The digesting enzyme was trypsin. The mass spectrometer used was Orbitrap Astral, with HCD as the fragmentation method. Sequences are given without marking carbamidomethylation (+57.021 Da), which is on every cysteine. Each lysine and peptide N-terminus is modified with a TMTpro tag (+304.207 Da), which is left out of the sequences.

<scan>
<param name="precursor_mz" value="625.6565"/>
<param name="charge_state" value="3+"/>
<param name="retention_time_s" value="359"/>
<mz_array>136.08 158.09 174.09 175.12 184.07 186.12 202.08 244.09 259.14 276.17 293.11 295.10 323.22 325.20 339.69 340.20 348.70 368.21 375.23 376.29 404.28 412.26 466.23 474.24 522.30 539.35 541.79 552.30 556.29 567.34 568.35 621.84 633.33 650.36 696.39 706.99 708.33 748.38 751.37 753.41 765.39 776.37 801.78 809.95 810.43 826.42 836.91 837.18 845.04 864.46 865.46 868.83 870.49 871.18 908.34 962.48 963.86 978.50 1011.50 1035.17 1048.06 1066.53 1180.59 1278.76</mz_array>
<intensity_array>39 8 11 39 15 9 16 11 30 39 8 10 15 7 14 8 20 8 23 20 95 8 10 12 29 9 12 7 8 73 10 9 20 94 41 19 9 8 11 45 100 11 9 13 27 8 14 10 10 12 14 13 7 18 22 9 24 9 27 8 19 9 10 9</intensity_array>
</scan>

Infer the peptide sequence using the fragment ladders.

The precursor is at m/z 625.6565, its charge is 3+, and its neutral mass is 1873.948 Da.

With water plus a proton (19.018) as the starting point, the y ladder from the C-terminus reads:
y1 175.12: +156.10 = R
y2 276.17: +101.05 = T
y3 375.23: +99.06 = V
y4 522.30: +147.07 = F
y5 650.36: +128.06 = Q
y6 765.39: +115.03 = D
y7 864.46: +99.07 = V
y8 978.50: +114.04 = N
From the last y ion up to MH+: 896.45 = a gap, not read here

b ladder, read from the N-terminal end, beginning with a proton (1.007):
b1 404.28: +403.27 = V with the terminal +304.21
b2 567.34: +163.06 = Y
b3 696.39: +129.05 = E
b4 753.41: +57.02 = G
b5 810.43: +57.02 = G
b7 1011.50: +201.07 = a gap, perhaps N + S

The complement of y 978.50 lies 87.03 from b 810.43: S

Spectrum assigned to VYEGGSNVDQFVTR (calc. 1873.949 Da).

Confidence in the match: 99%
Labelled peaks: 136.08 immonium Y | 158.09 y1-NH3 | 174.09 internal-SN-CO | 175.12 y1 | 184.07 internal-SN-H2O | 202.08 internal-SN | 244.09 internal-DQ | 259.14 y2-NH3 | 276.17 y2 | 293.11 internal-YE | 375.23 y3 | 376.29 a1 | 404.28 b1 | 522.30 y4 | 539.35 a2 | 567.34 b2 | 633.33 y5-NH3 | 650.36 y5 | 696.39 b3 | 753.41 b4 | 765.39 y6 | 810.43 b5 | 864.46 y7 | 978.50 y8 | 1011.50 b7